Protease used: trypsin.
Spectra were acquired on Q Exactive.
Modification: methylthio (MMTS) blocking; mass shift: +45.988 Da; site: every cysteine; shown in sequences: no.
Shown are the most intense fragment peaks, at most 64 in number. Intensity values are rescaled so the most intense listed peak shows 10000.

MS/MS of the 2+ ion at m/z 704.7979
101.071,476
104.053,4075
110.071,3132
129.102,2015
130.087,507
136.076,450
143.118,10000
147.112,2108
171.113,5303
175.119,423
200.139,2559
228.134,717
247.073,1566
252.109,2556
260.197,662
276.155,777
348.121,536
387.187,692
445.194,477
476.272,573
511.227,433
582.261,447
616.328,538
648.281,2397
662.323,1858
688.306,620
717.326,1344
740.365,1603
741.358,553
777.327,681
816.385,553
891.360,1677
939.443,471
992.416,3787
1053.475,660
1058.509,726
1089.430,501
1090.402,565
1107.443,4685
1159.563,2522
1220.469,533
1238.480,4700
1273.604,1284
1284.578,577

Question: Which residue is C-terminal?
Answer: Lysine, symbol K.

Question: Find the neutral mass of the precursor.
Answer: Multiplying (m/z − 1.00728) by 2 gives a neutral mass of 1407.581 Da.

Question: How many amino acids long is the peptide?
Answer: The peptide has 12 residues.

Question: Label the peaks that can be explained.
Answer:
| m/z | ion |
|---|---|
| 147.112 | y1 +K |
| 276.155 | y2 +E |
| 648.281 | y5 +NEE |
| 777.327 | y6 +E |
| 891.360 | y7 +N |
| 992.416 | y8 +T |
| 1107.443 | y9 +D |
| 1238.480 | y10 +M |
| 171.113 | b2 +AV |
| 129.102 | y1-H2O |
| 130.087 | y1-NH3 |
| 387.187 | y3-H2O |
| 1089.430 | y9-H2O |
| 1220.469 | y10-H2O |
| 143.118 | a2 |
| 247.073 | int MD |
| 348.121 | int MDT |
| 104.053 | imm(M) |

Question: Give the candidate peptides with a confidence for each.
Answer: AVMDTNENEEEK
Conf.: very strong

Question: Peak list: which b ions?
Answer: b2.

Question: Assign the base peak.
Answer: What appears at m/z 143.118 is a2, namely the first 2 residues (AV), charge 1+, minus CO.